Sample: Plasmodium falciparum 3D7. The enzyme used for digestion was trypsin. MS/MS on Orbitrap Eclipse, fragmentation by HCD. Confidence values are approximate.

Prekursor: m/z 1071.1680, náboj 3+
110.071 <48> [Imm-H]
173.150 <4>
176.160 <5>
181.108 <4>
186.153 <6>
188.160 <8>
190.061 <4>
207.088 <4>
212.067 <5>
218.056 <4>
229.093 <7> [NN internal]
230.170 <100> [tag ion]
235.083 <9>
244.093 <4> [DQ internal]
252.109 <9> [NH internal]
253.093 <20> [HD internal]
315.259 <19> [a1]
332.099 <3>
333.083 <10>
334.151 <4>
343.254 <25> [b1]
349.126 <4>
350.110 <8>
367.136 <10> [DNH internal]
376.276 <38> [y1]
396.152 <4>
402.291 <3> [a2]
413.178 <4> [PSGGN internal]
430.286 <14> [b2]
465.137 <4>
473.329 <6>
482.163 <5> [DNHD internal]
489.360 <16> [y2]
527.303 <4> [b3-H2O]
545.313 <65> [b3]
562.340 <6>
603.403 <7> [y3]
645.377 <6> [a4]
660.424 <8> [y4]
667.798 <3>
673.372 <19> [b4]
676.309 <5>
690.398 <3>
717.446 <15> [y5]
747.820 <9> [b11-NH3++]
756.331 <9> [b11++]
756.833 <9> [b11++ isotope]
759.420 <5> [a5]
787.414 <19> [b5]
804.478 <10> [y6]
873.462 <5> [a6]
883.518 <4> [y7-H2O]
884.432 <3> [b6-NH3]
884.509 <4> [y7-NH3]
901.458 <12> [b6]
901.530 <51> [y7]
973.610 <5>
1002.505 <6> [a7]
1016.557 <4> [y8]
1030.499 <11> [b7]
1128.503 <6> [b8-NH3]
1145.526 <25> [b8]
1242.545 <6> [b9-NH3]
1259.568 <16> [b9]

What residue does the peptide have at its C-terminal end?
That is lysine (K).

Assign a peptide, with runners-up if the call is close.
(+229.16)-LSDQNNEDNHDVNNNNEDPSGGNLK(+229.16) - firm, 99%